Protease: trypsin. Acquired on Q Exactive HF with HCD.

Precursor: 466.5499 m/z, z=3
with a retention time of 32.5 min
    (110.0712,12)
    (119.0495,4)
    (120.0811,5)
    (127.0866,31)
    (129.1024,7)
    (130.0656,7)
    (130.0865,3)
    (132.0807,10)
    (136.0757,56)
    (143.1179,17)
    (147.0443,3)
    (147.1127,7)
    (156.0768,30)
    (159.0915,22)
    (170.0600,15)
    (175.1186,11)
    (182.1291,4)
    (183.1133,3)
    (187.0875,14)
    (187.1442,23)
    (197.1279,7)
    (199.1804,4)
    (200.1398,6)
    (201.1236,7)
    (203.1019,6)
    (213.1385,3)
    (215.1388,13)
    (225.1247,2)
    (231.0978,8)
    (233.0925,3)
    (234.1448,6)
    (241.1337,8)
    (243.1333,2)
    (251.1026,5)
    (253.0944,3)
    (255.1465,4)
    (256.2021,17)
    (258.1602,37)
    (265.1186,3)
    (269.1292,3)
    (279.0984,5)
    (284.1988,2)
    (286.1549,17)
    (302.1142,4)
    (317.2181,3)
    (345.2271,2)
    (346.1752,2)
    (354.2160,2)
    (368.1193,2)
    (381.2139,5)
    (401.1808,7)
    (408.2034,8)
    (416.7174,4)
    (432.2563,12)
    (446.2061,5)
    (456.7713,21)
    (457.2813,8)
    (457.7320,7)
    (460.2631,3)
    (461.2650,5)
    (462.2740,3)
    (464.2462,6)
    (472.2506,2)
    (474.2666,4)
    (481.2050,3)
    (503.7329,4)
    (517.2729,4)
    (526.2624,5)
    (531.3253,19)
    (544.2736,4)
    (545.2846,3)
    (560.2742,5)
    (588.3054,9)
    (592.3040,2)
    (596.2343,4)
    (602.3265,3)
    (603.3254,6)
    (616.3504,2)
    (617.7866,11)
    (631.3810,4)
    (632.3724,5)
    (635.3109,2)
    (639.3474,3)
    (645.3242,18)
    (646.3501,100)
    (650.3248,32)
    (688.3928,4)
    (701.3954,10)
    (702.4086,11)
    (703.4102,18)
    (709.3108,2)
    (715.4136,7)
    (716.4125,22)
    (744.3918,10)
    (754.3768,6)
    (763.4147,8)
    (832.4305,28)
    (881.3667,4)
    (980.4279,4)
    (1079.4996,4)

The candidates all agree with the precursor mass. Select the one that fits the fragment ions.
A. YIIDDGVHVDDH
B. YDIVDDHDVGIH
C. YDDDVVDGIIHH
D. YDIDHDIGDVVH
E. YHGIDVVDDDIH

Final answer: D, YDIDHDIGDVVH.

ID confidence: 0.99
Assignments: {"110.07": "immonium H", "136.08": "immonium Y", "156.08": "y1", "251.10": "a2", "255.15": "y2", "279.10": "b2", "354.22": "y3", "503.73": "y9^2", "526.26": "y5", "560.27": "y10^2", "617.79": "y11^2", "639.35": "y6", "754.38": "y7"}